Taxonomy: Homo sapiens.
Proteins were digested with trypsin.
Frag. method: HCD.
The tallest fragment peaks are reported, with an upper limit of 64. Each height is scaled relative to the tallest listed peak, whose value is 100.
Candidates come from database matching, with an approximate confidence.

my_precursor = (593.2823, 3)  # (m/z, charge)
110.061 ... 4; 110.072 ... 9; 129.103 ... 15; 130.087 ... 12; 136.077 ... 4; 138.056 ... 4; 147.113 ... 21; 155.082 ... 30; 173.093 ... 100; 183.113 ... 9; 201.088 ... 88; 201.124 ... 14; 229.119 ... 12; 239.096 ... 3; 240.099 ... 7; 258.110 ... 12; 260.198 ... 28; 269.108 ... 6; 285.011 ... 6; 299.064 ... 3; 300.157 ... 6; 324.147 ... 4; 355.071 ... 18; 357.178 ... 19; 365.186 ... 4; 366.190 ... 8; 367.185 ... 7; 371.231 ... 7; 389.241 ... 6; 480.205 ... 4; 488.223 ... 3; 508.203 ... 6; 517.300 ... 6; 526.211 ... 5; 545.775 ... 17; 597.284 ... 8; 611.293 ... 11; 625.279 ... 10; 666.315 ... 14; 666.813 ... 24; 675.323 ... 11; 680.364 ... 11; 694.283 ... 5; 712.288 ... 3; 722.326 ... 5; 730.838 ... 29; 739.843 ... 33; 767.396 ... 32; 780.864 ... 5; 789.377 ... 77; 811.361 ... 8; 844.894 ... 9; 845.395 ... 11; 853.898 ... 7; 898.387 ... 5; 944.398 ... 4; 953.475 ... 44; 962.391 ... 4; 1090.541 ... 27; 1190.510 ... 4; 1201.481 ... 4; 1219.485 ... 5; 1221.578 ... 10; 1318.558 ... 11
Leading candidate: AEVEQMHWSYQELK (0.99)
Mods: none
Calculated mass: 1776.8141 Da
Precursor error: +6.2 ppm
Intensity explained: 81%
Backbone bonds with an ion: 13 of 13
Measured neutral mass: 1776.825 Da
Explained peaks: 173.09 = a_2; 201.09 = b_2; 789.38 = y_12++; 953.48 = y_7; 739.84 = y_11++; 767.40 = y_6; 730.84 = y_11-H2O++; 260.20 = y_2; 1090.54 = y_8; 666.81 = y_10-NH3++; 147.11 = y_1; 357.18 = internal VEQ; 545.78 = y_8++; 129.10 = y_1-H2O; 201.12 = internal EV-CO; 666.32 = y_10-H2O++; 258.11 = internal EQ; 130.09 = y_1-NH3; 229.12 = internal EV; 611.29 = y_9++; 675.32 = y_10++; 845.40 = y_13-H2O++ iso1; 680.36 = y_5; 1221.58 = y_9; 844.89 = y_13-H2O++; 110.07 = immonium H; 371.23 = y_3-H2O; 853.90 = y_13++; 240.10 = internal EQ-H2O; 269.11 = internal MH; 517.30 = y_4; 389.24 = y_3; 300.16 = b_3; 508.20 = internal SYQE; 526.21 = internal EQMH; 780.86 = y_12-NH3++; 136.08 = immonium Y; 324.15 = internal HW; 488.22 = internal VEQM